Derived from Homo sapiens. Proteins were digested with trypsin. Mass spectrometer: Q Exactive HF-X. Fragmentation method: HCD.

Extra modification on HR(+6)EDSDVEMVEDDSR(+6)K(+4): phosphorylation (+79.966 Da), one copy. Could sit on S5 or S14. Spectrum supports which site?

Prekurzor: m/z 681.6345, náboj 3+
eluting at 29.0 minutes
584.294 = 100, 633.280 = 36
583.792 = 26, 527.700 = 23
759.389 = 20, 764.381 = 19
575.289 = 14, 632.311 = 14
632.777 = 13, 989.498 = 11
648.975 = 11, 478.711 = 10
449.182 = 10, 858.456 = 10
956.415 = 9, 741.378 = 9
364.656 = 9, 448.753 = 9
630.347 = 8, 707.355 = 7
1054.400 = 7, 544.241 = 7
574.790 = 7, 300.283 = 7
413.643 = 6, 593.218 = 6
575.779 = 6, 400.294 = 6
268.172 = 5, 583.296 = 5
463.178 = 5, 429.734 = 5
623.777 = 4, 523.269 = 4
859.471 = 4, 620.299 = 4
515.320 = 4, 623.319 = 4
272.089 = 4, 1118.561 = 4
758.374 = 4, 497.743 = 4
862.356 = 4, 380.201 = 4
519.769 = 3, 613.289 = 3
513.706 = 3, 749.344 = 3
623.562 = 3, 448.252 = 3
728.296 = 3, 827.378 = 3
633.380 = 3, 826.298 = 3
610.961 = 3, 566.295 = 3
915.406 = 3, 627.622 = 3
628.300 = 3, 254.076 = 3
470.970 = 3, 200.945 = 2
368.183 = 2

The assignment to S5 agrees with b8 2+ at 527.700, y6 at 759.389 and y8 at 989.498, while the assignment to S14 does not. Modified at S5: HR(+6)EDS(ph)DVEMVEDDSR(+6)K(+4).

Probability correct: 99%
Annotated peaks:
400.29	y3 +SR(+6)K(+4)
515.32	y4 +D
630.35	y5 +D
759.39	y6 +E
380.20	y6 2+
858.46	y7 +V
429.73	y7 2+
989.50	y8 +M
1118.56	y9 +E
826.30	b6
413.64	b6 2+
463.18	b7 2+ +V
1054.40	b8 +E
527.70	b8 2+
593.22	b9 2+ +M
741.38	y6-H2O
613.29	b5-H3PO4
728.30	b6-H3PO4
364.66	b6-H3PO4 2+
827.38	b7-H3PO4
956.42	b8-H3PO4
478.71	b8-H3PO4 2+
544.24	b9-H3PO4 2+
648.98	precursor-H3PO4 3+